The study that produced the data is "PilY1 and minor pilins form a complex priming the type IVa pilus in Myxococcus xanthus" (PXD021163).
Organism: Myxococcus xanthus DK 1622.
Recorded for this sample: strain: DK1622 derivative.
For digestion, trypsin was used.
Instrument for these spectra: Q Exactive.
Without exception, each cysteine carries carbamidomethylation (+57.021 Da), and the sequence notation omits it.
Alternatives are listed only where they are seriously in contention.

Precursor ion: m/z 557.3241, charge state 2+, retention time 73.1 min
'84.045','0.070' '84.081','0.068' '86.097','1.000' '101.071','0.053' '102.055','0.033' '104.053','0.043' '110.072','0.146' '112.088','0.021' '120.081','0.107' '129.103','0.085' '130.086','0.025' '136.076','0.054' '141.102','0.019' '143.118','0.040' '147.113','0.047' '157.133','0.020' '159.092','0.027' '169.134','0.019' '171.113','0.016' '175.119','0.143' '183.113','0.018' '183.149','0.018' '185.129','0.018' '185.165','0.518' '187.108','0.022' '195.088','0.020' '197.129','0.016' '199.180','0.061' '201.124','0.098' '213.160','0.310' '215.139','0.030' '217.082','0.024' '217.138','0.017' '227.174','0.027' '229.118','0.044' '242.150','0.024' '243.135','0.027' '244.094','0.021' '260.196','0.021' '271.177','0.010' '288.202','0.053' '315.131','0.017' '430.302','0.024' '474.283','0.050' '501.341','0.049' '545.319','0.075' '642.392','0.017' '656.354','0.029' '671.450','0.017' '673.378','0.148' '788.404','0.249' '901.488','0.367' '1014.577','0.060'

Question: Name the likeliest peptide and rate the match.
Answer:
1. VLLDQAWLR (prob. 0.99)

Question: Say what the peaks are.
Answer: 175.119 y1 +R | 288.202 y2 +L | 474.283 y3 +W | 545.319 y4 +A | 673.378 y5 +Q | 788.404 y6 +D | 901.488 y7 +L | 1014.577 y8 +L | 213.160 b2 +VL | 271.177 y2-NH3 | 656.354 y5-NH3 | 185.165 a2 | 199.180 int(LL-CO) | 201.124 int(LD-CO) | 227.174 int(LL) | 229.118 int(LD) | 244.094 int(DQ) | 315.131 int(DQA) | 84.045 immonium Q-NH3 | 86.097 immonium L/I | 101.071 immonium Q | 112.088 immonium R-NH3 | 159.092 immonium W